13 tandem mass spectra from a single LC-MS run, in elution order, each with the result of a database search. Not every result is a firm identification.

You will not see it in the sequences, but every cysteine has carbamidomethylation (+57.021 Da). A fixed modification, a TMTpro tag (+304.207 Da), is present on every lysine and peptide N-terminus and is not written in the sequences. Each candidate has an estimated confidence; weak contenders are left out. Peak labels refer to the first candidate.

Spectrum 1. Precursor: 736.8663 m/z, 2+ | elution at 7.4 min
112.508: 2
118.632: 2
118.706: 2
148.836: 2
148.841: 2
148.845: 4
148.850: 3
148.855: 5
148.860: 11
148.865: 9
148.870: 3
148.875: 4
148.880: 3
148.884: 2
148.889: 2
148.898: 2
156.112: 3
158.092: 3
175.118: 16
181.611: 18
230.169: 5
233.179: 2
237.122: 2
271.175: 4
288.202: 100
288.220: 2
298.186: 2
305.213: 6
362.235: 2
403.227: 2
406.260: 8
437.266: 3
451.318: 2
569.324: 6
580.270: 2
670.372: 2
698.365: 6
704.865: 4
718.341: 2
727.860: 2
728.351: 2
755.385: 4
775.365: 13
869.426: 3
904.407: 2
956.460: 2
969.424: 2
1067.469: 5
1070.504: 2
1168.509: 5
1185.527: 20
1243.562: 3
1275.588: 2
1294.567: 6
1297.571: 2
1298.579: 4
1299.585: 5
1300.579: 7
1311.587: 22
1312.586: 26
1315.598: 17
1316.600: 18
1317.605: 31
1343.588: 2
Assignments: none
Best match: no reliable match
Neutral mass: 1471.718 Da

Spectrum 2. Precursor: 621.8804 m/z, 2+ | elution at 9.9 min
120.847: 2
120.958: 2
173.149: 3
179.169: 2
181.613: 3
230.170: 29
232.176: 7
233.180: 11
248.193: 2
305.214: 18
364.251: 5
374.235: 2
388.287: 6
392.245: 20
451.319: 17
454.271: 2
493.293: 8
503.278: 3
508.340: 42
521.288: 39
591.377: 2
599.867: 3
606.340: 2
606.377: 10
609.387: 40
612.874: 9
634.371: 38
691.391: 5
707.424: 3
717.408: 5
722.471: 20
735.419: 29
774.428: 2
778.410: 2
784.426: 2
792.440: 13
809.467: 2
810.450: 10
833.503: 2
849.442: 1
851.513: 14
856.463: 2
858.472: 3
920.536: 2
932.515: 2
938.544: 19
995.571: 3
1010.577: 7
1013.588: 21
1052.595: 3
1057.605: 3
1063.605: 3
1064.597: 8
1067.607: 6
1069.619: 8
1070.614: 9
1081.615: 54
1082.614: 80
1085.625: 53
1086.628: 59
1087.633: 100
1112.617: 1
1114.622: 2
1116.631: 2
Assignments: none
Best match: no reliable match
Neutral mass: 1241.746 Da

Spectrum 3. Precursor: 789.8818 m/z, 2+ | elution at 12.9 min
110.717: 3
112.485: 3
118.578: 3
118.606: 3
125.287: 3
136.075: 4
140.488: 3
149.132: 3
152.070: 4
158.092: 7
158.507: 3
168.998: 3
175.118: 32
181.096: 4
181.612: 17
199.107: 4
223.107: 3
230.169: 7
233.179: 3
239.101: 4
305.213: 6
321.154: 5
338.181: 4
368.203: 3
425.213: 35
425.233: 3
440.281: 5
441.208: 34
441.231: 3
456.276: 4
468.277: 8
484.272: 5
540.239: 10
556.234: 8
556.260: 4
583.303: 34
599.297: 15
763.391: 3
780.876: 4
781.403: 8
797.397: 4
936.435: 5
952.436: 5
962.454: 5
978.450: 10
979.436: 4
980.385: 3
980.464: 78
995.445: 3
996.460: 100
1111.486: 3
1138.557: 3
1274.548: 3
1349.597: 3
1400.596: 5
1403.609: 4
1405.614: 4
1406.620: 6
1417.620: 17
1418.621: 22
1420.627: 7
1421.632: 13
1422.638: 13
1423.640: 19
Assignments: none
Best match: none found
Neutral mass: 1577.749 Da

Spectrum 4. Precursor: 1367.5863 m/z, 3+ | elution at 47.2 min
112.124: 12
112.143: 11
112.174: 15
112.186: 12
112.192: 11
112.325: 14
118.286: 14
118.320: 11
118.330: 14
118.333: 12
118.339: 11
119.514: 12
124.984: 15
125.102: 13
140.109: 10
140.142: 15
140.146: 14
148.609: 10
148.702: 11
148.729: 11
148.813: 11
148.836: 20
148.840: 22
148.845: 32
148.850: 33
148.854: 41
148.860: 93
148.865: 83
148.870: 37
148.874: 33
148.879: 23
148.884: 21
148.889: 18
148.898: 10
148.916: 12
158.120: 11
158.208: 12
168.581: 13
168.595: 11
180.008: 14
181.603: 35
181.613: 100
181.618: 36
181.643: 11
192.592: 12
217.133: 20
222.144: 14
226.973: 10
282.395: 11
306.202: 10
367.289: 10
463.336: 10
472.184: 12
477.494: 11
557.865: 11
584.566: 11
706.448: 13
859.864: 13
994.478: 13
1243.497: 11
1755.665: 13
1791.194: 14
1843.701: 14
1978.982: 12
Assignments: none
Best match: not identified
Neutral mass: 4099.737 Da

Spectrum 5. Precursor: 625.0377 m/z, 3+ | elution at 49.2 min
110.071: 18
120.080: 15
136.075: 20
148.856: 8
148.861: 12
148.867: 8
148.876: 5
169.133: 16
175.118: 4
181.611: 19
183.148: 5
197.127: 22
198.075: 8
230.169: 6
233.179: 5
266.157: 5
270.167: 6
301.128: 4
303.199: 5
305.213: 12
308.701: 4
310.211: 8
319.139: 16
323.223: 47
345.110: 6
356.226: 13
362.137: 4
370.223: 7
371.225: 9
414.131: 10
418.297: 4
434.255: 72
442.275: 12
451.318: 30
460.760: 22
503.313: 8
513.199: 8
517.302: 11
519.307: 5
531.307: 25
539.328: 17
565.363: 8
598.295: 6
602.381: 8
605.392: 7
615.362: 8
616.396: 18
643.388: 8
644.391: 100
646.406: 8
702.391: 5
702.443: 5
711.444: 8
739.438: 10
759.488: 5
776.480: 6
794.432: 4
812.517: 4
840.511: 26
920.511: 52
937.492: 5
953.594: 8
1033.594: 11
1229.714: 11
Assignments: none
Best match: none found
Neutral mass: 1872.091 Da

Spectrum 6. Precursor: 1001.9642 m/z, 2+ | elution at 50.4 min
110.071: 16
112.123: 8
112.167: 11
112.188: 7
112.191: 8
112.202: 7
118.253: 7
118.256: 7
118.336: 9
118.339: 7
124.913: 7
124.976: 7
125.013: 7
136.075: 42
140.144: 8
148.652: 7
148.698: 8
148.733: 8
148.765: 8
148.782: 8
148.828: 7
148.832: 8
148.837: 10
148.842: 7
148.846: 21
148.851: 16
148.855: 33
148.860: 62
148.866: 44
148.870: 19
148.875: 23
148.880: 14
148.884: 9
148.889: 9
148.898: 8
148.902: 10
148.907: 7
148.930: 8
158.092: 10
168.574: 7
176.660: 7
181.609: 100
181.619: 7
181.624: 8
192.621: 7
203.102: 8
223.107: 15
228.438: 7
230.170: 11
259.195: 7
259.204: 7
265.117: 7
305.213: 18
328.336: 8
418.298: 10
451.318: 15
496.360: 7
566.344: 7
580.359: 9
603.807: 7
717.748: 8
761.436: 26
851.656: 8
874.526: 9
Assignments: none
Best match: none found
Neutral mass: 2001.914 Da

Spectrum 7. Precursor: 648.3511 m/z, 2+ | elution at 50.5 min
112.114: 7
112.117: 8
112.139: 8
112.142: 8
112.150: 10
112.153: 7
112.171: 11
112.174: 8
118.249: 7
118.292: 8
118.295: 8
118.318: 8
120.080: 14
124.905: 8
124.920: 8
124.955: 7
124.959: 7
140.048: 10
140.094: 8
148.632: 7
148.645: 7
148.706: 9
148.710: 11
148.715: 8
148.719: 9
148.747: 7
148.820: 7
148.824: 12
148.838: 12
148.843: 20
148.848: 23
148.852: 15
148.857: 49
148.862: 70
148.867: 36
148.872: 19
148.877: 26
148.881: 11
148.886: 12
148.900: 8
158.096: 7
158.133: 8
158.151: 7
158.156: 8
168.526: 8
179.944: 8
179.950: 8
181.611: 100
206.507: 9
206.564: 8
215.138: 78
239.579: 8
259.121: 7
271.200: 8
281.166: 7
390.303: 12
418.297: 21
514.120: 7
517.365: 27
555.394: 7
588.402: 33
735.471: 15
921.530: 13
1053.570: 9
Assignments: none
Best match: unassigned
Neutral mass: 1294.688 Da

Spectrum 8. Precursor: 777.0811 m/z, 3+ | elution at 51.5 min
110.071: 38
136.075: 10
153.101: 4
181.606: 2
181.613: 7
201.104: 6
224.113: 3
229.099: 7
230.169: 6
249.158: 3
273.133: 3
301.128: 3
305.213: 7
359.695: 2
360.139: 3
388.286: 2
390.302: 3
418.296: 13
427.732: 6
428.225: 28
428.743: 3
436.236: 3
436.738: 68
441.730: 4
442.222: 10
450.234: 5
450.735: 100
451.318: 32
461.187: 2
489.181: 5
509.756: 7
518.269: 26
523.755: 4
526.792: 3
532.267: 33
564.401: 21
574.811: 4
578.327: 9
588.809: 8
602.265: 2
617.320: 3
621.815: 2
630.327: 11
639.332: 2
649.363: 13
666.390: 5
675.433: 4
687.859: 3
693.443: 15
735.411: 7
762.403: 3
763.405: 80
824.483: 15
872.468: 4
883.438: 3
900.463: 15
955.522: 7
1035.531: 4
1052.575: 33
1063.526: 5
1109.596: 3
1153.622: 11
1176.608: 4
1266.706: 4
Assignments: none
Best match: not identified
Neutral mass: 2328.221 Da

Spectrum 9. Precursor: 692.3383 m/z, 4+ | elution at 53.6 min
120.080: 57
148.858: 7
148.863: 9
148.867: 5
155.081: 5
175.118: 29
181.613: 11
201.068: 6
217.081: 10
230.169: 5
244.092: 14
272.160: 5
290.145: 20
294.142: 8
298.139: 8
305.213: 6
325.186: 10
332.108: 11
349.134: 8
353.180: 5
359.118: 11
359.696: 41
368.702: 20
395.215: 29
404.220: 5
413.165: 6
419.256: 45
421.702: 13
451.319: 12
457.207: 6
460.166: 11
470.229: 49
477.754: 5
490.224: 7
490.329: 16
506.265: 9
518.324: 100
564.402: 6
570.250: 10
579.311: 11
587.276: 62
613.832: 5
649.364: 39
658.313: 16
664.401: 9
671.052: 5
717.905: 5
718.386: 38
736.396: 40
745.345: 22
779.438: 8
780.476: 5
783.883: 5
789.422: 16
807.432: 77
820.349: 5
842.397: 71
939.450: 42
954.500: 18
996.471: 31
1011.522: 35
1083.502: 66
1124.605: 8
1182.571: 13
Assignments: none
Best match: unidentified
Neutral mass: 2765.324 Da
A peptide near this m/z would explain some peaks: NVMSAFGLTDDQVSGPPSAPAEDR, charge 4, m/z 692.09; its peaks: y(1) 175.118, y(2) 290.145, y(4) 490.224, b(2) 518.324, y(5) 587.276, b(3) 649.364, y(6) 658.313, b(4) 736.396, y(7) 745.345, b(5) 807.432, y(8) 842.397, y(9) 939.450, b(6) 954.500, y(10) 996.471, b(7) 1011.522, y(11) 1083.502, b(8) 1124.605, y(12) 1182.571

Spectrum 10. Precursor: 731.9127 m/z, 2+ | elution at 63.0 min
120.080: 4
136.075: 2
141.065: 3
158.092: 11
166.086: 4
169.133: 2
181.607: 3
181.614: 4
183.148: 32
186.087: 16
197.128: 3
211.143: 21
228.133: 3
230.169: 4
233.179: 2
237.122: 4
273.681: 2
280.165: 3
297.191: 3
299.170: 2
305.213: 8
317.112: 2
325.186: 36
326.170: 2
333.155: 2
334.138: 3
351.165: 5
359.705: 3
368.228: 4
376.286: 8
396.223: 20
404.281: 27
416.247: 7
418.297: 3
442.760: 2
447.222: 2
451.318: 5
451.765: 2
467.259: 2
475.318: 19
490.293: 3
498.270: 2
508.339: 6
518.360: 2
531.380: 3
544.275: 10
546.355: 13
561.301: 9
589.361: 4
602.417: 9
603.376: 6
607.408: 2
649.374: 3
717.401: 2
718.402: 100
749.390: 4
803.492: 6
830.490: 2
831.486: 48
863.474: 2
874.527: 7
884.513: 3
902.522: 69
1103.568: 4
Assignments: none
Best match: none found
Neutral mass: 1461.811 Da

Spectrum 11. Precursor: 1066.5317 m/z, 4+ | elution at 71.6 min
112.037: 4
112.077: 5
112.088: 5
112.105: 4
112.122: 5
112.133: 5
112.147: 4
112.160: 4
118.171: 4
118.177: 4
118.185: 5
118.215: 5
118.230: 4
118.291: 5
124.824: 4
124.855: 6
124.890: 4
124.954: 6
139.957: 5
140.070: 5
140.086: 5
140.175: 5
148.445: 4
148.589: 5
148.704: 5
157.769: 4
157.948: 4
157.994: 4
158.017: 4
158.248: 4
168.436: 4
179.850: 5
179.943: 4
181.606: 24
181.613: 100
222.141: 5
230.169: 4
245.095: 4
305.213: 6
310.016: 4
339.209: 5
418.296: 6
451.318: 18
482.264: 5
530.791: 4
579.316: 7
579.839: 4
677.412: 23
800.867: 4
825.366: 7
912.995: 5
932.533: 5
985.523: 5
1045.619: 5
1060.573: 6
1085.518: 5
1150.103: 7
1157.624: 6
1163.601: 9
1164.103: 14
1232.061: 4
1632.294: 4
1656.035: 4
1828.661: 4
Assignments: none
Best match: unidentified
Neutral mass: 4262.098 Da

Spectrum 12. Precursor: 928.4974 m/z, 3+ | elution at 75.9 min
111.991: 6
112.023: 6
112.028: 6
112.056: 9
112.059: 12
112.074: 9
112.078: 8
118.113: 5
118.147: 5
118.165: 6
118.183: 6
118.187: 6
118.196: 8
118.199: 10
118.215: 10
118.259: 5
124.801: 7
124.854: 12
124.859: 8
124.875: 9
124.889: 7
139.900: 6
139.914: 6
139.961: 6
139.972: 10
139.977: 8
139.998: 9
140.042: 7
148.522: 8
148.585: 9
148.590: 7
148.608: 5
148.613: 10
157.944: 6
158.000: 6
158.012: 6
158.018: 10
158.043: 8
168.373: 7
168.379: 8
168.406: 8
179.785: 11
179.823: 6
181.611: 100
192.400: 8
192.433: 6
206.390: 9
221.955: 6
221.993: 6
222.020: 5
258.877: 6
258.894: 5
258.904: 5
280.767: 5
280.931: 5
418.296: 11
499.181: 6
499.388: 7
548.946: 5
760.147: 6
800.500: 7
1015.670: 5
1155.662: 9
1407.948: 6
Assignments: none
Best match: none found
Neutral mass: 2782.470 Da

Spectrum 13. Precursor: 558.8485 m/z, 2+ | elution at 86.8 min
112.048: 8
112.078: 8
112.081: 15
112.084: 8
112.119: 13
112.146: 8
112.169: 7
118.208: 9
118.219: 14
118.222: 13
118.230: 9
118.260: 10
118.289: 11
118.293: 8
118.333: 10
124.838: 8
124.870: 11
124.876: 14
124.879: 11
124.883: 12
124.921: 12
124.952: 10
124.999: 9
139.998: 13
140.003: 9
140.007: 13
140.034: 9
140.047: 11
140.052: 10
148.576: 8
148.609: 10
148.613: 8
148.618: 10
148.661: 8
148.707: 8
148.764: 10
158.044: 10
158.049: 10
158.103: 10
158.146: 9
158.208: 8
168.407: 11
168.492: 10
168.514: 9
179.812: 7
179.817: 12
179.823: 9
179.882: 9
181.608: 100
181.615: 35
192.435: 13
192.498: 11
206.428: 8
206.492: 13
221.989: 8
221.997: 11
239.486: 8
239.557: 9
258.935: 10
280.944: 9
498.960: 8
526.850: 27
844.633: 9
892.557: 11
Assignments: none
Best match: unknown
Neutral mass: 1115.682 Da

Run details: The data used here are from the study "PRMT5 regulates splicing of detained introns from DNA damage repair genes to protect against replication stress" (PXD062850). Organism of origin: Homo sapiens. The study asks why Merkel cell carcinoma cells are sensitive to PRMT5 inhibition. Cells were treated with a PRMT5 inhibitor for 4, 8 or 12 days and profiled by multiplexed TMT proteomics, alongside CRISPR screening and transcriptome analysis of detained intron splicing. The proteins were cleaved with trypsin. How were the spectra acquired? On Orbitrap Eclipse, using HCD.